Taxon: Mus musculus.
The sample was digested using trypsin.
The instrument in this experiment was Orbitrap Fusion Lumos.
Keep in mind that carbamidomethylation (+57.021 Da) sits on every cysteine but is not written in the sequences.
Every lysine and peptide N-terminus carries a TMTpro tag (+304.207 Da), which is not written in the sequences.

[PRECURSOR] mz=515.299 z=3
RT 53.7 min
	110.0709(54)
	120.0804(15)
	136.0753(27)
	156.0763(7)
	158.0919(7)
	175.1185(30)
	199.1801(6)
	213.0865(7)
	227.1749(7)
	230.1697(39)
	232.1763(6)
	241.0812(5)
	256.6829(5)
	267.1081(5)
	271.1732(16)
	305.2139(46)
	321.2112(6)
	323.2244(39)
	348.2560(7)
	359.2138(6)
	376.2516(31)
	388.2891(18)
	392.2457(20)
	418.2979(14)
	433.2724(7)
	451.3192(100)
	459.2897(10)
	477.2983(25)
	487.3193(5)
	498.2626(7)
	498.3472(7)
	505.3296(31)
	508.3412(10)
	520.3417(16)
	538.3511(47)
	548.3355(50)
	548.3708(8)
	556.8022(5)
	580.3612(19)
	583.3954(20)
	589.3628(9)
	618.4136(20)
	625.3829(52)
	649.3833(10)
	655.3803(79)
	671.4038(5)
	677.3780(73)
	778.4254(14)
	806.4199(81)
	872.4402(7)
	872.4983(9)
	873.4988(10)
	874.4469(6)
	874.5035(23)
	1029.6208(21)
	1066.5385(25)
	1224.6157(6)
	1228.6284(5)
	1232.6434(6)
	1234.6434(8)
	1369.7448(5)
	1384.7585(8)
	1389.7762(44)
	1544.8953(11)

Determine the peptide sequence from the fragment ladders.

A precursor at m/z 515.299 with charge 3+ means a neutral mass of 1542.875 Da.

y ladder, starting at 19.018 for water plus a proton, read from the C-terminus:
y1 451.3192: +432.3014 = K(+304.21)
y2 538.3511: +87.0319 = S
y3 625.3829: +87.0318 = S
Between the last y ion and the whole peptide (MH+): 918.50 = a gap that this step does not resolve

b series read N-terminus first; origin at a proton (1.007):
b1 376.2516: +375.2443 = A with the terminal +304.21
b2 477.2983: +101.0467 = T
b3 548.3355: +71.0372 = A
b4 677.3780: +129.0425 = E
b5 806.4199: +129.0419 = E

Across the two ladders, b 806.4199 to the complement of y 625.3829: 113.09 = L/I

The matched peptide is ATAEEISSK, calculated mass 1542.875 Da. The mass differences alone cannot distinguish L from I.

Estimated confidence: 0.99
Peaks accounted for: y1 at 451.3192, y2 at 538.3511, y3 at 625.3829, b1 at 376.2516, b2 at 477.2983, b3 at 548.3355, b4 at 677.3780, b5 at 806.4199, b2-H2O at 459.2897, a1 at 348.2560, a3 at 520.3417, a4 at 649.3833, a5 at 778.4254, cleaved tag at 305.2139